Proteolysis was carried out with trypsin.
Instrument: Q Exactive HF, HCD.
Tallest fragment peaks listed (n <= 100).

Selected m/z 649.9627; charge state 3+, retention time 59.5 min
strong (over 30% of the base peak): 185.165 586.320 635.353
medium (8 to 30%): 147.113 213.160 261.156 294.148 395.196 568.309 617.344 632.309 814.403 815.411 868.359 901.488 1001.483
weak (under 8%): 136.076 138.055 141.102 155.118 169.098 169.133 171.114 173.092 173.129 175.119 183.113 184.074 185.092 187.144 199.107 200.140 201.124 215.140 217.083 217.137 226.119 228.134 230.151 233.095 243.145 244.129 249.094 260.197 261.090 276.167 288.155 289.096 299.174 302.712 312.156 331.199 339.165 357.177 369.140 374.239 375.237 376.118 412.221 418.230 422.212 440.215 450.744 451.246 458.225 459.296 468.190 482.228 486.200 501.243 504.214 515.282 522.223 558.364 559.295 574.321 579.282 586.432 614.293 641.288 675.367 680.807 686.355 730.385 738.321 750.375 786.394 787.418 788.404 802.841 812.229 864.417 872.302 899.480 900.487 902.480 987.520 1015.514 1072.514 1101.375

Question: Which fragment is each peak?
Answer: 635.353 -> y5 | 185.165 -> a2 | 213.160 -> b2 | 868.359 -> y14^2+ | 617.344 -> y5-H2O | 1001.483 -> y8 | 175.119 -> y1 | 1072.514 -> y9 | 864.417 -> y7 | 680.807 -> y11^2+ | 276.167 -> y2 | 136.076 -> imm(Y) | 738.321 -> y12^2+ | 501.243 -> y8^2+ | 802.841 -> y13^2+ | 375.237 -> y3 | 376.118 -> MED internal | 750.375 -> y6

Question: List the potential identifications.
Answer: VIMEDC[Carbamidomethyl]QAHNDPYVTR
Certainty: confident

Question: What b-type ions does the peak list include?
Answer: b2.

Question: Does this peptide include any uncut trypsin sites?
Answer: There are none.

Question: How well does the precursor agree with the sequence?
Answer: The m/z should be 649.9611 in theory, so the error is +2.5 ppm.

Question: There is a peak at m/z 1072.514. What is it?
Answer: That's y9 at m/z 1072.514, in other words the last 9 residues (AHNDPYVTR), charge 1+.